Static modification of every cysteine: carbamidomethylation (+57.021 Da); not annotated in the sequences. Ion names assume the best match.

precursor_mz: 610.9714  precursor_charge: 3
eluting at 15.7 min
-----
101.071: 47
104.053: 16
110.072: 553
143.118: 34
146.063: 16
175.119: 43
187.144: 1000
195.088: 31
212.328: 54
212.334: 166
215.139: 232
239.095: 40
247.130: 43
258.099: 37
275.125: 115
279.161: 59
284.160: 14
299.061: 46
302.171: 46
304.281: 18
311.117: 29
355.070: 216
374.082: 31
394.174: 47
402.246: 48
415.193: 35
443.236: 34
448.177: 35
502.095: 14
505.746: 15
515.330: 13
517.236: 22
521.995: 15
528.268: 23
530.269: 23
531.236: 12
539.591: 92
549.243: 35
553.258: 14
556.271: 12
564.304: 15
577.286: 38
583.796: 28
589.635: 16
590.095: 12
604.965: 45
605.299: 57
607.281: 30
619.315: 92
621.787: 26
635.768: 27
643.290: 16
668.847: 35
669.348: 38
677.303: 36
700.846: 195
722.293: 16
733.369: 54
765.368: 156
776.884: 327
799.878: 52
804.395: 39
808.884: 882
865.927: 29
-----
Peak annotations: y1+ (175.119), y4+ (443.236), y5+ (530.269), y6+ (677.303), y9++ (505.746), y10++ (583.796), y11++ (619.315), y12++ (700.846), y13++ (765.368), y14++ (808.884), y14+++ (539.591), y15+++ (577.286), b2+ (215.139), b3+ (302.171), b9++ (528.268), y12-CH4SO++ (668.847), y13-CH4SO++ (733.369), y14-CH4SO++ (776.884), y14-H2O++ (799.878), b3-H2O+ (284.160), b7-NH3+ (804.395), a2+ (187.144), p-CH4SO+++ (589.635), p-H2O+++ (604.965), p-NH3+++ (605.299), M immonium (104.053), H immonium (110.072), y12-CH4SO++ isotope (669.348)
Proposed peptides:
  TLSEYARPHVM(ox)SPGNR [confident]
Chemical formula: C77H123N25O25S
Calculated monoisotopic mass: 1829.8843 Da
Intensity explained: 74%
Cleavages seen: 12 of 15
Protein match: Atrophin-1 (ATN1, P54259)
Protein's organism: Homo sapiens

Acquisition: In terms of species, the sample is from Homo sapiens. Conditions of this sample: strain: U2OS; material: cells; extract: SUMO-modified peptides enriched; method: Q Exactive HF, fractionated; fraction: fraction 5. Protease for the digest: trypsin. Fragmentation mode: HCD.